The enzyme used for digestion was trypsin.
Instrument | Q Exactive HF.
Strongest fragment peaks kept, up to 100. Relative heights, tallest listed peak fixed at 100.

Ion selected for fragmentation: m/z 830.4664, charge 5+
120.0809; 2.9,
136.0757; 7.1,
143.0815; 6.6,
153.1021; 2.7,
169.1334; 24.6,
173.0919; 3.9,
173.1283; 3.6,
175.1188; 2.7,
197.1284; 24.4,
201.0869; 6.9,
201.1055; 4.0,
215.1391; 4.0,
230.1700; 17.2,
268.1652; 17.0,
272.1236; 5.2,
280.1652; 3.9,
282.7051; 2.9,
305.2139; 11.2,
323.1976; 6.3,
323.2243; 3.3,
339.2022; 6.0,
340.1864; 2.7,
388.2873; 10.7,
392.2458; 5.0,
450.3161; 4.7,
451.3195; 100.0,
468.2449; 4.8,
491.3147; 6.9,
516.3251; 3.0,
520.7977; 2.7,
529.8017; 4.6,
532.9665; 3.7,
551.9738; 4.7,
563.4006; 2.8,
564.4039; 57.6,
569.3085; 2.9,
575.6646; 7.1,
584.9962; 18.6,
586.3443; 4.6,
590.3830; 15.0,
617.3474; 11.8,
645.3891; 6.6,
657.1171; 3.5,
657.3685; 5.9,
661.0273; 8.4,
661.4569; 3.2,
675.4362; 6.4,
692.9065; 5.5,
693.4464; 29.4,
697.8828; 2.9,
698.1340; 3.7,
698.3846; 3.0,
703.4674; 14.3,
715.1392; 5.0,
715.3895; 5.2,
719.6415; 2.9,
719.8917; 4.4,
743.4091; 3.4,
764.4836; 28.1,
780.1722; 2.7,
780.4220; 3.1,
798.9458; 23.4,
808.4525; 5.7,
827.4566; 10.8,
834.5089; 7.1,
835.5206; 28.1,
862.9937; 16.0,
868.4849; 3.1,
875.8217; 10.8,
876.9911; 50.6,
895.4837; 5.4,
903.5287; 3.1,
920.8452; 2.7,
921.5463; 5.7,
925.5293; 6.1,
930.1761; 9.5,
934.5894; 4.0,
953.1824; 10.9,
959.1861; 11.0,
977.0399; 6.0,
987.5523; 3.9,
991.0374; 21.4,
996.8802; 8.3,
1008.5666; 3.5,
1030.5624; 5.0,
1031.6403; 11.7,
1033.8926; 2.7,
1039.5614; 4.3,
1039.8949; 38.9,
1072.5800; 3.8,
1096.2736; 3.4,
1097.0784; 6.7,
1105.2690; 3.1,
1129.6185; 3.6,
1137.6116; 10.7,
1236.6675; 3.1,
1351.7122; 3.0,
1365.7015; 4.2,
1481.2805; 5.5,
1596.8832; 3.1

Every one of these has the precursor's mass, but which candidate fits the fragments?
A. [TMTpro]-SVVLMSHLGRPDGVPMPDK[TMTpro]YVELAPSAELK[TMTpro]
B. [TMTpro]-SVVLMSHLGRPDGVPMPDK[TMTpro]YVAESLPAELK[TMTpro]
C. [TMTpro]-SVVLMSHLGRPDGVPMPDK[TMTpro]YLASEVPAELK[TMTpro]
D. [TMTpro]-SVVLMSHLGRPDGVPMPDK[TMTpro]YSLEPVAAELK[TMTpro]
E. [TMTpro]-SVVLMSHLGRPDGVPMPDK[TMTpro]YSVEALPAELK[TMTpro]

Option D, [TMTpro]-SVVLMSHLGRPDGVPMPDK[TMTpro]YSLEPVAAELK[TMTpro].

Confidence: confident
Ions assigned: 136.08 Y immonium; 143.08 int AA; 169.13 int VP-CO; 173.09 int AE-CO; 197.13 int VP; 201.09 int AE; 268.17 int PVA; 272.12 int DGV; 282.71 y2++; 305.21 intact tag; 339.20 int PVAA; 340.19 int LEP; 392.25 b1; 451.32 y1; 468.24 int PVAAE; 491.31 b2; 516.33 y7++; 520.80 b7-H2O++; 529.80 b7++; 532.97 b12+++; 551.97 b13+++; 564.40 y2; 585.00 b14+++; 586.34 b8++; 590.38 b3; 617.35 b15+++; 645.39 int PDK[TMTpro]; 661.03 b16+++; 675.44 y3-H2O; 692.91 b10++; 693.45 y3; 703.47 b4; 764.48 y4; 798.95 b12++; 808.45 int PDK[TMTpro]Y; 827.46 b13++; 834.51 b5; 835.52 y5; 868.48 b14-NH3++; 875.82 b19+++; 876.99 b14++; 895.48 int PDK[TMTpro]YS; 903.53 b6-H2O; 921.55 b6; 930.18 b20+++; 934.59 y6; 959.19 b21+++; 991.04 b16++; 996.88 b22+++; 1008.57 int PDK[TMTpro]YSL; 1030.56 b17-H2O++; 1031.64 y7; 1039.56 b17++; 1039.89 b23+++; 1097.08 b18++; 1105.27 b25+++; 1596.88 b12